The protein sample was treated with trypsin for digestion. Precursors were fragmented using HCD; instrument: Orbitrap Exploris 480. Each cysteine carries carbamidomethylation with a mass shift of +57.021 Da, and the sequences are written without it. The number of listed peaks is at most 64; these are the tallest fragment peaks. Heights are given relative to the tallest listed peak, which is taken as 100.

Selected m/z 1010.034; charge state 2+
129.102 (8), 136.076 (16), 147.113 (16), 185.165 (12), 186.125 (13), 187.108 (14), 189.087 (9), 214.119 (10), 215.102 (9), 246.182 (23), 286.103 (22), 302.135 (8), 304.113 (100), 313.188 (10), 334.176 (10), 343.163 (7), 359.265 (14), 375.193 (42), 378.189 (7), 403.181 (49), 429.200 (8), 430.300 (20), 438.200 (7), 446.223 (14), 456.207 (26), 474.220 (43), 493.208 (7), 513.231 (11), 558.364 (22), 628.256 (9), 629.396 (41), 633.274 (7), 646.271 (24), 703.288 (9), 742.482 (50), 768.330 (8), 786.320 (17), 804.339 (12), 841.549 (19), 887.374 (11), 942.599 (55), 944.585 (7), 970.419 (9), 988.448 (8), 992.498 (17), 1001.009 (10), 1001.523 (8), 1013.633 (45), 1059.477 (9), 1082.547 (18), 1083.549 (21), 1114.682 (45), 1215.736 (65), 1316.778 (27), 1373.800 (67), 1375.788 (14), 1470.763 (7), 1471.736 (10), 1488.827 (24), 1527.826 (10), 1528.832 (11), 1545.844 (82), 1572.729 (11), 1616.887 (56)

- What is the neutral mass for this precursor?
  The m/z less the proton mass (1.00728), all multiplied by 2, is 2018.053 Da.

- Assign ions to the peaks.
  m/z 147.113: y1+
m/z 246.182: y2+
m/z 359.265: y3+
m/z 430.300: y4+
m/z 558.364: y5+
m/z 629.396: y6+
m/z 742.482: y7+
m/z 841.549: y8+
m/z 942.599: y9+
m/z 1013.633: y10+
m/z 1114.682: y11+
m/z 1215.736: y12+
m/z 1316.778: y13+
m/z 1373.800: y14+
m/z 1488.827: y15+
m/z 1545.844: y16+
m/z 1616.887: y17+
m/z 189.087: b2+
m/z 304.113: b3+
m/z 403.181: b4+
m/z 474.220: b5+
m/z 646.271: b7+
m/z 703.288: b8+
m/z 804.339: b9+
m/z 129.102: y1-H2O+
m/z 1527.826: y16-H2O+
m/z 1528.832: y16-NH3+
m/z 286.103: b3-H2O+
m/z 456.207: b5-H2O+
m/z 513.231: b6-H2O+
m/z 628.256: b7-H2O+
m/z 786.320: b9-H2O+
m/z 887.374: b10-H2O+
m/z 1572.729: b17-NH3+
m/z 446.223: a5+
m/z 1001.523: prec-NH3++
m/z 187.108: internal DV-CO
m/z 215.102: internal DV
m/z 302.135: internal SDV
m/z 313.188: internal LAQ
m/z 343.163: internal DVAG

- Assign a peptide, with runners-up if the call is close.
  TSDVAGDGTTTATVLAQAIVK
Probability: 99%

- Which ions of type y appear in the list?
  y1, y2, y3, y4, y5, y6, y7, y8, y9, y10, y11, y12, y13, y14, y15, y16 and y17.

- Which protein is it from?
  Chaperonin GroEL 3 (groEL3, Q1M3H2, Rhizobium johnstonii), residues 81 to 101 (not unique: other genes encoding it, 2).

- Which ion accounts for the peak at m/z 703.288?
  The peak at m/z 703.288 is assigned to b8+, which represents the first 8 residues (TSDVAGDG), charge 1+.